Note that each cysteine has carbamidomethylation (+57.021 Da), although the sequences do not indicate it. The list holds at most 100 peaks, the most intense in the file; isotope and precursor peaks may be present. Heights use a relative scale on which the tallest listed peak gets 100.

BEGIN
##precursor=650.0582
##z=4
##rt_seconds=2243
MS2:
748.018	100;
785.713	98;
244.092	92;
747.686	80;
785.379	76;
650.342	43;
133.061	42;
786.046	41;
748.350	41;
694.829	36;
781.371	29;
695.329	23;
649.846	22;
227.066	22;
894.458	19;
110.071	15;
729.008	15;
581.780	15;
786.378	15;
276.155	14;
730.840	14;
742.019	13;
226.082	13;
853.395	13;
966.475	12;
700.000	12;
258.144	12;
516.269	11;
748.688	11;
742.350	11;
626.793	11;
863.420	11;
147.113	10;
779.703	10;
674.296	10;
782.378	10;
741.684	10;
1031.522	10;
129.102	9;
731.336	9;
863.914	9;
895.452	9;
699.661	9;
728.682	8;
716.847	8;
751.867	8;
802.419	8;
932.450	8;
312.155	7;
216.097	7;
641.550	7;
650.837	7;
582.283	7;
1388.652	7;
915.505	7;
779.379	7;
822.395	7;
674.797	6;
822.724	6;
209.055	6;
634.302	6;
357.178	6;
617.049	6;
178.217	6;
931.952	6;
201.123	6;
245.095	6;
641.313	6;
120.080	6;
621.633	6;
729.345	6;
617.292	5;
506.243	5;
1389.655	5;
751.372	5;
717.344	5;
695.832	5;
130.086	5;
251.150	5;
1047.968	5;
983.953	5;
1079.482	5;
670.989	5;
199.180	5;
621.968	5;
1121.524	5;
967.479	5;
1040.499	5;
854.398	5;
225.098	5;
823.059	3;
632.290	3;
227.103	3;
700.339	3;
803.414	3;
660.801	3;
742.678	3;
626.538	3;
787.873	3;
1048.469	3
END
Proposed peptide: DQLGSSFHSHLPEMHIFQTEEK
Reliability: 0.99
Elemental formula: C114H169N31O37S
Theoretical neutral mass: 2596.2016 Da
Intensity explained: 72%
Cleavages seen: 16 of 21
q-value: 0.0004
Residues the ladder does not order: D1-Q2, S6-F7, S9-H10, P12-E13, T19-E20
Assigned peaks:
y19+++ isotope: 748.018
y20+++ isotope: 785.713
b2: 244.092
y19+++: 747.686
y20+++: 785.379
y20+++ 2nd isotope: 786.046
y19+++ 2nd isotope: 748.350
y11++: 694.829
y6: 781.371
y11++ isotope: 695.329
b2-NH3: 227.066
y7: 894.458
immonium H: 110.071
y18+++ isotope: 729.008
y9++: 581.780
y20+++ 3rd isotope: 786.378
y2: 276.155
b2-H2O: 226.082
y17+++ isotope: 700.000
y2-H2O: 258.144
y8++: 516.269
y19+++ 3rd isotope: 748.688
y14++: 863.420
y1: 147.113
y6 isotope: 782.378
y8: 1031.522
y1-H2O: 129.102
y14++ isotope: 863.914
y7 isotope: 895.452
y17+++: 699.661
y18+++: 728.682
y12++ isotope: 751.867
y15++ isotope: 932.450
a2: 216.097
y9++ isotope: 582.283
y11: 1388.652
y5: 634.302
b3: 357.178
y15++: 931.952
b2 isotope: 245.095
immonium F: 120.080
y15+++: 621.633
y18+++ 2nd isotope: 729.345
y4: 506.243
y11 isotope: 1389.655
y12++: 751.372
y11++ 2nd isotope: 695.832
y1-NH3: 130.086
internal HL: 251.150
y15+++ isotope: 621.968
internal HS: 225.098
internal PE: 227.103
y17+++ 2nd isotope: 700.339

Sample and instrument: Sample details: run type: standard; material: synthetic tryptic peptide pool. Spectra were recorded on Orbitrap Fusion ETD using HCD fragmentation. Material: synthetic peptides.